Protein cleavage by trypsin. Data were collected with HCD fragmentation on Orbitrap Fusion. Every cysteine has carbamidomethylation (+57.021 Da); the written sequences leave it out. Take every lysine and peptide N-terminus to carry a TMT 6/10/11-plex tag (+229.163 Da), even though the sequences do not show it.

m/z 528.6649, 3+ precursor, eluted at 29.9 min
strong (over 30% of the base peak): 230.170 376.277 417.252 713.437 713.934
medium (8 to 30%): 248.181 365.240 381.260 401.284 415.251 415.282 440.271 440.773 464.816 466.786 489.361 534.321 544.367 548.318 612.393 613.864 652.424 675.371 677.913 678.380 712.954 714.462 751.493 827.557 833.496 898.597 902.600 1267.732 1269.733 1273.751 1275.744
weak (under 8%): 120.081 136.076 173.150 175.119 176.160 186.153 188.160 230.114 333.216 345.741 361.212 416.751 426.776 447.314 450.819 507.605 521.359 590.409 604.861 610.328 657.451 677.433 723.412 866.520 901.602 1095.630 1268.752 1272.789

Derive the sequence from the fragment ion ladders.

The precursor at m/z 528.6649 with charge 3+ has a neutral mass of 1582.973 Da.

y series | from C-terminus | start H2O + H+ (19.018):
y1 376.277: +357.259 = K(+229.16)
y2 489.361: +113.084 = L/I
y3 652.424: +163.063 = Y
y4 751.493: +99.069 = V
y5 866.520: +115.027 = D
Last y ion to whole peptide (MH+): 717.46 = a gap, perhaps K(+229.16) + M, after taking off the terminal +229.16

Reading from the N-terminal end, the b series starts at a proton (1.007):
b1 361.212: +360.205 = M with the terminal +229.16
b3 833.496: +472.284 = a gap, perhaps D + K(+229.16)
b5 1095.630: +262.134 = a gap, perhaps V + Y
From the last b ion to the whole peptide (MH+ - H2O): 470.34 = a gap, perhaps K(+229.16) + L/I

Joining the ladders at b 361.212 and y 866.520: 357.26 = K(+229.16)

The matching sequence is MKDVYLK, which has a calculated mass of 1582.973 Da. Note that the steps do not separate L from I.

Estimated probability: 99%
Marked peaks: 417.252 [b3(2+)], 230.170 [cleaved tag], 376.277 [y1], 489.361 [y2], 548.318 [b5(2+)], 751.493 [y4], 652.424 [y3], 466.786 [b4(2+)], 833.496 [b3], 612.393 [y6(2+)], 1095.630 [b5], 361.212 [b1], 866.520 [y5], 333.216 [a1], 604.861 [b6(2+)], 136.076 [Imm-Y]